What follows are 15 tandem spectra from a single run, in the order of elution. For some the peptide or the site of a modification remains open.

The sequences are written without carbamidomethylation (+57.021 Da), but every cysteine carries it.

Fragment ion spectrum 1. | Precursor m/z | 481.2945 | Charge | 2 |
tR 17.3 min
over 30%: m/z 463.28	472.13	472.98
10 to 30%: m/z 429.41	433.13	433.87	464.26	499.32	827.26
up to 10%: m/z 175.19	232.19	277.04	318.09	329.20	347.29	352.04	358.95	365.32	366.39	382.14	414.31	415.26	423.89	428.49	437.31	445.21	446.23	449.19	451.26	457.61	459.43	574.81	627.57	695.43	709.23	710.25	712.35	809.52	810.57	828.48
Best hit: K(+6.02)DK(+6.02)DPVNK(+6.02)
Assignment confidence: 99%
Precursor mass error: +0.6 ppm
Labelled peaks: 463.28 y(4) | 712.35 y(6) | 827.26 y(7) | 414.31 y(7) 2+ | 499.32 b(4) | 445.21 y(4)-H2O | 232.19 b(2)-H2O or y(4) 2+ | 472.13 precursor-H2O 2+ | 464.26 y(4) isotope

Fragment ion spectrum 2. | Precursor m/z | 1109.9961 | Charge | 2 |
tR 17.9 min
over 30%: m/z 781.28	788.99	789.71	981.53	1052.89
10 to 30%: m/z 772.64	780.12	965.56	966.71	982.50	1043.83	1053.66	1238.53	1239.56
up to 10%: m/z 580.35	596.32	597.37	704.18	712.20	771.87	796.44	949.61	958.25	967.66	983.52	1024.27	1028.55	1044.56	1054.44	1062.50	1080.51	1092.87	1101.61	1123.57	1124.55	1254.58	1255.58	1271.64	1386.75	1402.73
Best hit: DGNPGSDGPP(+15.99)GRDGQP(+15.99)GHKGER
Assignment confidence: 15%
Alternatives: DGNP(+15.99)GSDGPP(+15.99)GRDGQPGHKGER (10%); DGNP(+15.99)GSDGPPGRDGQP(+15.99)GHKGER (5%)
The fragments leave the site open.
Labelled peaks (first sequence): 796.44 y(7) | 981.53 y(9) | 788.99 y(15) 2+ | 1052.89 y(21) 2+ | 1123.57 b(12) | 1238.53 b(13) | 780.12 y(15)-H2O 2+ or b(9)-NH3 | 982.50 y(9) isotope | 1124.55 b(12) isotope | 1239.56 b(13) isotope

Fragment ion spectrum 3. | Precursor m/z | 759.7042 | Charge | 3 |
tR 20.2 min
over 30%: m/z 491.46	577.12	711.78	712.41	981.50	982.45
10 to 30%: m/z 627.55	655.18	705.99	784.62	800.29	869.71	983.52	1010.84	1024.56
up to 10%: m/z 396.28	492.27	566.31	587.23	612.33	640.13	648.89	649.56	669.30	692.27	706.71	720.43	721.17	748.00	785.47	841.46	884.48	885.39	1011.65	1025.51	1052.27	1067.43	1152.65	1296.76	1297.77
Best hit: GSP(+15.99)GPQGIKGESGKPGASGHNGER
Assignment confidence: 70%
Labelled peaks: 612.33 y(5) | 669.30 y(6) | 884.48 y(9) | 981.50 y(10) | 491.46 y(10) 2+ | 627.55 y(13) 2+ | 720.43 y(15) 2+ | 784.62 y(16) 2+ | 869.71 y(18) 2+ | 655.18 y(20) 3+ | 1010.84 y(21) 2+ | 711.78 y(22) 3+ | 1024.56 b(11) | 1296.76 b(14) | 648.89 b(14) 2+ | 1052.27 b(23) 2+ | 640.13 b(14)-H2O 2+ or b(21) 3+ | 885.39 y(9) isotope | 982.45 y(10) isotope | 1025.51 b(11) isotope | 1297.77 b(14) isotope

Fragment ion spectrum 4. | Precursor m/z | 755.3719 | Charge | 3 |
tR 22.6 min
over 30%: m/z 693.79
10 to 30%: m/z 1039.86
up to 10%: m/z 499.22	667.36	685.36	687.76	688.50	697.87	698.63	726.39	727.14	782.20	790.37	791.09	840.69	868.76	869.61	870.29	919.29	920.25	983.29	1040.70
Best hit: GEP(+15.99)GATGVQGPP(+15.99)GPAGEEGKRGAR
Assignment confidence: 35%
Labelled peaks: 697.87 y(14) 2+ | 726.39 y(15) 2+ | 790.37 y(16) 2+ | 868.76 y(18) 2+ | 919.29 y(19) 2+ | 1039.86 y(22) 2+ | 693.79 y(22) 3+ | 685.36 b(8)

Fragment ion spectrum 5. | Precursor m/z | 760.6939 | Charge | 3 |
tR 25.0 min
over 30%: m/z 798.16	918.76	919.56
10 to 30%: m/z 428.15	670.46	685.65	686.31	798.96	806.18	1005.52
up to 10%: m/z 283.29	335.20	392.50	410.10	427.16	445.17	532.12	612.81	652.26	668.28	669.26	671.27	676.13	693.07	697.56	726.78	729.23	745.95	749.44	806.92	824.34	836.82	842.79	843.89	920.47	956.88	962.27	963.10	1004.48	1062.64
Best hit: GENGSP(+15.99)GAPGAP(+15.99)GHP(+15.99)GPPGPVGPSGK
Assignment confidence: 15%
Alternatives: GENGSP(+15.99)GAPGAP(+15.99)GHPGPP(+15.99)GPVGPSGK (15%)
The fragments leave the site open.
Labelled peaks (first sequence): 1062.64 y(12) | 685.65 y(15) 2+ | 749.44 y(17) 2+ | 798.16 y(18) 2+ | 962.27 y(22) 2+ | 686.31 b(8) | 824.34 y(19)-H2O 2+ | 668.28 b(8)-H2O | 669.26 b(8)-NH3 | 428.15 b(5)-NH3 or y(5)-NH3 | 918.76 y(21) 2+ or b(21) 2+

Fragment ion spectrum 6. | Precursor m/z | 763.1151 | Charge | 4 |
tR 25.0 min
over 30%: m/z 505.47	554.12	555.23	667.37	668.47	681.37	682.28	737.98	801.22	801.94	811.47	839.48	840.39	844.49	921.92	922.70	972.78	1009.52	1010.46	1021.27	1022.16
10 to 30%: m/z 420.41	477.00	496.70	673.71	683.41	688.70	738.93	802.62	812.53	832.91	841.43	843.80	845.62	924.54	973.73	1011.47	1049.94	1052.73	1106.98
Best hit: GHRGFP(+15.99)GNP(+15.99)GPP(+15.99)GSP(+15.99)GAAGHQGAIGSP(+15.99)GPAGPR
Assignment confidence: 30%
Labelled peaks: 667.37 y(7) | 811.47 y(9) | 924.54 y(10) | 1052.73 y(12) | 843.80 y(19) 2+ | 972.78 y(22) 2+ | 1021.27 y(23) 2+ | 681.37 y(23) 3+ | 1049.94 y(24) 2+ | 737.98 y(25) 3+ | 668.47 b(6) | 839.48 b(8) | 420.41 b(8) 2+ | 1009.52 b(10) | 505.47 b(10) 2+ | 554.12 y(6) or b(11) 2+ | 812.53 y(9) isotope | 840.39 b(8) isotope | 1010.46 b(10) isotope

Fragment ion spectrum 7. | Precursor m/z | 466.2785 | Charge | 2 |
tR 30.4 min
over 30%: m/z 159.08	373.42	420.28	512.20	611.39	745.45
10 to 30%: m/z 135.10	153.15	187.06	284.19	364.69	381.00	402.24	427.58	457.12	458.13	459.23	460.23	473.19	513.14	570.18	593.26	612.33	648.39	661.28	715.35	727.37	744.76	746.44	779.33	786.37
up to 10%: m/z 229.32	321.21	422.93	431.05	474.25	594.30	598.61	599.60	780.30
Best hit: SVK(+6.02)VPMMK(+6.02)
Assignment confidence: 99%
Precursor mass error: -1.0 ppm
Labelled peaks: 153.15 y(1) | 284.19 y(2) | 512.20 y(4) | 611.39 y(5) | 745.45 y(6) | 373.42 y(6) 2+ | 422.93 y(7) 2+ | 187.06 b(2) | 321.21 b(3) | 420.28 b(4) | 648.39 b(6) | 779.33 b(7) | 135.10 y(1)-H2O | 593.26 y(5)-H2O | 727.37 y(6)-H2O | 402.24 b(4)-H2O | 159.08 a(2) | 457.12 precursor-H2O 2+ | 513.14 y(4) isotope | 612.33 y(5) isotope | 746.44 y(6) isotope | 780.30 b(7) isotope

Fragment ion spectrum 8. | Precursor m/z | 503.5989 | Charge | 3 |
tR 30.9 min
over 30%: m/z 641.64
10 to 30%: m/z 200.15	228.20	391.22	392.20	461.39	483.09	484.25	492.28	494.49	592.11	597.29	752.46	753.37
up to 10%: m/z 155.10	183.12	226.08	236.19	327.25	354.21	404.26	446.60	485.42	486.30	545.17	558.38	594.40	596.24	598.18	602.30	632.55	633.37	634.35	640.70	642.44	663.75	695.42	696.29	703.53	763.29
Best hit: NLVK(+6.02)TNCDLYEK(+6.02)
Assignment confidence: 30%
Labelled peaks: 558.38 y(4) | 592.11 y(9) 2+ | 641.64 y(10) 2+ | 228.20 b(2) | 327.25 b(3) | 461.39 b(4) | 200.15 a(2)

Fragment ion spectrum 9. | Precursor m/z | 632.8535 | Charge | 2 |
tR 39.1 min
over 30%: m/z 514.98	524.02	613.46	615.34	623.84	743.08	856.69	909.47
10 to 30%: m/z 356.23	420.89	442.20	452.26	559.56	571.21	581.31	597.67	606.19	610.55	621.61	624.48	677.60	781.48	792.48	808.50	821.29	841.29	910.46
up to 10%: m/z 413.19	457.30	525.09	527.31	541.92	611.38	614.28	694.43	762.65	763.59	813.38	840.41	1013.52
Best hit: FAHTNIESLVK(+6.02)
Assignment confidence: 99%
Precursor mass error: +0.5 ppm
Labelled peaks: 452.26 y(4) | 581.31 y(5) | 694.43 y(6) | 808.50 y(7) | 909.47 y(8) | 524.02 y(9) 2+ | 559.56 y(10) 2+ | 356.23 b(3) | 457.30 b(4) | 571.21 b(5) | 813.38 b(7) | 1013.52 b(9) | 623.84 precursor-H2O 2+ | 910.46 y(8) isotope

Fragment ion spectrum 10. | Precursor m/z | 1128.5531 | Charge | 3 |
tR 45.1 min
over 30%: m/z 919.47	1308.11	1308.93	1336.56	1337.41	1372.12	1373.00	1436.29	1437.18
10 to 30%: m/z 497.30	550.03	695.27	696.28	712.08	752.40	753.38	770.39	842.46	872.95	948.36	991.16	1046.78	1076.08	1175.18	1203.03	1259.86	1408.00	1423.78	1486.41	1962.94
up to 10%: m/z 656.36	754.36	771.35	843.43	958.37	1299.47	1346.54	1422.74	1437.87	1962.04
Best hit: GNDGAVGAAGPP(+15.99)GPTGPTGPP(+15.99)GFPGAVGAKGEAGPQGAR
Assignment confidence: 30%
Labelled peaks: 656.36 y(7) | 842.46 y(9) | 550.03 y(12) 2+ | 1422.74 y(16) | 712.08 y(16) 2+ | 919.47 y(20) 2+ | 1046.78 y(23) 2+ | 1203.03 y(27) 2+ | 1308.11 y(29) 2+ | 1336.56 y(30) 2+ | 1372.12 y(31) 2+ | 770.39 b(10) | 1962.04 b(23) | 497.30 b(6)-NH3 | 695.27 b(9)-H2O | 752.40 b(10)-H2O | 843.43 y(9) isotope | 1962.94 b(23) isotope

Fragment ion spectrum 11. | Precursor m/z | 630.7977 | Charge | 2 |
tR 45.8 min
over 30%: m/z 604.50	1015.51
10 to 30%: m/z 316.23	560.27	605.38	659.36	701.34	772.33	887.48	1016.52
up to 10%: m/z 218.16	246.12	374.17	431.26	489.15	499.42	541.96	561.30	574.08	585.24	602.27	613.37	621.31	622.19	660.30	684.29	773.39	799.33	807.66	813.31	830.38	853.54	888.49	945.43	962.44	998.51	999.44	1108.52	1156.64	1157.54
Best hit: NMQDLVEDYK(+6.02)
Assignment confidence: 99%
Precursor mass error: +0.7 ppm
Labelled peaks: 316.23 y(2) | 431.26 y(3) | 560.27 y(4) | 659.36 y(5) | 772.33 y(6) | 887.48 y(7) | 1015.51 y(8) | 246.12 b(2) | 374.17 b(3) | 489.15 b(4) | 602.27 b(5) | 701.34 b(6) | 830.38 b(7) | 945.43 b(8) | 1108.52 b(9) | 998.51 y(8)-NH3 | 499.42 y(8)-H2O 2+ | 585.24 b(5)-NH3 | 684.29 b(6)-NH3 | 813.31 b(7)-NH3 | 218.16 a(2) | 561.30 y(4) isotope | 660.30 y(5) isotope | 773.39 y(6) isotope | 888.49 y(7) isotope | 999.44 y(8)-NH3 isotope | 1016.52 y(8) isotope

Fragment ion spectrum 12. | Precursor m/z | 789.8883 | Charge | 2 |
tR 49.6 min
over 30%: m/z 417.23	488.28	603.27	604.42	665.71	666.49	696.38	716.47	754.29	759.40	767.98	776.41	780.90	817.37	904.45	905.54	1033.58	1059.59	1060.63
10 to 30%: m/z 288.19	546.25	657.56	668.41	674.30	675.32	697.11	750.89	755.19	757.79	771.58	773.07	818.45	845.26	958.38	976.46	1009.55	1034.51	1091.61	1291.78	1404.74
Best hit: VVESMQ(+0.98)STLDAEIR
Assignment confidence: 98%
Precursor mass error: +0.9 ppm
Labelled peaks: 288.19 y(2) | 417.23 y(3) | 488.28 y(4) | 603.27 y(5) | 716.47 y(6) | 817.37 y(7) | 904.45 y(8) | 1033.58 y(9) | 546.25 b(5) | 675.32 b(6) | 976.46 b(9) | 1091.61 b(10) | 1404.74 b(13) | 958.38 b(9)-H2O | 780.90 precursor-H2O 2+ | 604.42 y(5) isotope | 818.45 y(7) isotope | 905.54 y(8) isotope | 1034.51 y(9) isotope

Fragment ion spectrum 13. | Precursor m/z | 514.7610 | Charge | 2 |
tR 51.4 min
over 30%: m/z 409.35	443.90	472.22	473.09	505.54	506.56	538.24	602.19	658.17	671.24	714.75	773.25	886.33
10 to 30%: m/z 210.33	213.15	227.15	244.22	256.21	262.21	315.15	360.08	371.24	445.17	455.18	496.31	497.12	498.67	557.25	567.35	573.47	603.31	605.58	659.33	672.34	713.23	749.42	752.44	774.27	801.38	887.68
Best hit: AAIDWFDGK(+6.02)
Assignment confidence: 99%
Precursor mass error: +0.4 ppm
Labelled peaks: 472.22 y(4) | 658.17 y(5) | 773.25 y(6) | 886.33 y(7) | 443.90 y(7) 2+ | 256.21 b(3) | 371.24 b(4) | 557.25 b(5) | 455.18 y(4)-NH3 | 801.38 b(7)-H2O | 505.54 precursor-H2O 2+ | 659.33 y(5) isotope | 774.27 y(6) isotope

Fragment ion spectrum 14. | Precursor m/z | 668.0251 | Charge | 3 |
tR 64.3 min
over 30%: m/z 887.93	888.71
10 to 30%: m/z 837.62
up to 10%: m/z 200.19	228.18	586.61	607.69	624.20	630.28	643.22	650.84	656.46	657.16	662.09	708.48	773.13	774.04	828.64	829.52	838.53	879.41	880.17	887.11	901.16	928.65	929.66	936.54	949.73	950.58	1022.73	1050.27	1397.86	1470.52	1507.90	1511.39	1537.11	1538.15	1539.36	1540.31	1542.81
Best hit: NLTEEMAGLDENIAK(+6.02)LTK(+6.02)
Assignment confidence: 90%
Precursor mass error: +2.2 ppm
Labelled peaks: 607.69 y(11) 2+ | 643.22 y(12) 2+ | 708.48 y(13) 2+ | 773.13 y(14) 2+ | 837.62 y(15) 2+ | 887.93 y(16) 2+ | 630.28 y(17) 3+ | 228.18 b(2) | 586.61 y(16)-H2O 3+ | 200.19 a(2)

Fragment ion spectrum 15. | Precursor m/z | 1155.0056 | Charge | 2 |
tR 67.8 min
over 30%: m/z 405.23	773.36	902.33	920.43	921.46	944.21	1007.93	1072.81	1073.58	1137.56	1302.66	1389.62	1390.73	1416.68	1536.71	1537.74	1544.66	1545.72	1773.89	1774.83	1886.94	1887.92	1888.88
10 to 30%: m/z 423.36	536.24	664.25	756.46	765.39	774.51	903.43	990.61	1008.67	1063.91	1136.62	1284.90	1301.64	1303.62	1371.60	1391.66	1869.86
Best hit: AGAEGSSNVFSM(+15.99)FDQTQIQEF
Assignment confidence: 90%
Precursor mass error: +0.5 ppm
Labelled peaks: 423.36 y(3) | 536.24 y(4) | 664.25 y(5) | 765.39 y(6) | 1008.67 y(8) | 1302.66 y(10) | 1389.62 y(11) | 1536.71 y(12) | 773.36 b(9) | 920.43 b(10) | 1301.64 b(13) | 1416.68 b(14) | 1544.66 b(15) | 1773.89 b(17) | 1886.94 b(18) | 1371.60 y(11)-H2O | 756.46 b(9)-NH3 | 1136.62 b(12)-H2O | 1869.86 b(18)-NH3 | 990.61 y(8)-H2O or b(11)-NH3 | 1137.56 b(12)-NH3 or y(9)-H2O | 774.51 b(9) isotope | 1303.62 y(10) isotope | 1390.73 y(11) isotope | 1537.74 y(12) isotope | 1774.83 b(17) isotope | 1887.92 b(18) isotope

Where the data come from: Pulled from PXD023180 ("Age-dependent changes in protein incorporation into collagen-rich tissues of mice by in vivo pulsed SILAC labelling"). Source organism: Mus musculus. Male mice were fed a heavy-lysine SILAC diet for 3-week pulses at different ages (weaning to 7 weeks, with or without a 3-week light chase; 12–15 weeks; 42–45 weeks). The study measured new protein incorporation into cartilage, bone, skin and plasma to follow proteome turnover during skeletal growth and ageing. Experimental condition: treatment: pulsed SILAC heavy lysine diet. The protease used was trypsin. The fragments were produced by CID. Fragments were measured at unit resolution, so match them within 0.5 m/z.